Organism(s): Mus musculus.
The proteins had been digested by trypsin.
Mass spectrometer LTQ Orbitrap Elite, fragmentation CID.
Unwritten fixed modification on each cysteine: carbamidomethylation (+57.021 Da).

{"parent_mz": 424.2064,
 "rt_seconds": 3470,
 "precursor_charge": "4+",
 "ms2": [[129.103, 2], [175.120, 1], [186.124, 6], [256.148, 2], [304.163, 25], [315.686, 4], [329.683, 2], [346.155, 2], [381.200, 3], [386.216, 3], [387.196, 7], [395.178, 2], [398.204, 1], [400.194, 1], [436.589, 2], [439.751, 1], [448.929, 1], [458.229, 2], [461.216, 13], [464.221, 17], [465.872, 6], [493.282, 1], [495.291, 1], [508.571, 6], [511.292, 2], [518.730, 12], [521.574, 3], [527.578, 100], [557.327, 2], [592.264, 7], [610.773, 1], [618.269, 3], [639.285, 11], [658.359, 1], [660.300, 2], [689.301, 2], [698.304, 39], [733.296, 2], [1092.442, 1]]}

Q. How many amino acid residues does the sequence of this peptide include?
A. 14 amino acid residues.

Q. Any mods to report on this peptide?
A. The answer is no.

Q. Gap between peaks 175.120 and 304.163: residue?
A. Difference 129.043, in line with glutamate (E) (residue mass 129.043).

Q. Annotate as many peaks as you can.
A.
175.120	y1 +R
304.163	y2 +E
381.200	y6(2+)
461.216	y7(2+) +C
518.730	y8(2+) +D
346.155	y8(3+)
592.264	y9(2+) +F
395.178	y9(3+)
698.304	y11(2+) +PD
465.872	y11(3+)
508.571	y12(3+) +K
527.578	y13(3+) +G
511.292	b5
256.148	b5(2+)
658.359	b6 +F
329.683	b6(2+)
387.196	b7(2+) +D
464.221	b12(3+)
689.301	y11-H2O(2+)
493.282	b5-H2O
186.124	internal GK
398.204	internal GKPD

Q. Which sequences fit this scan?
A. LGKPDFDCSRVDER (99%)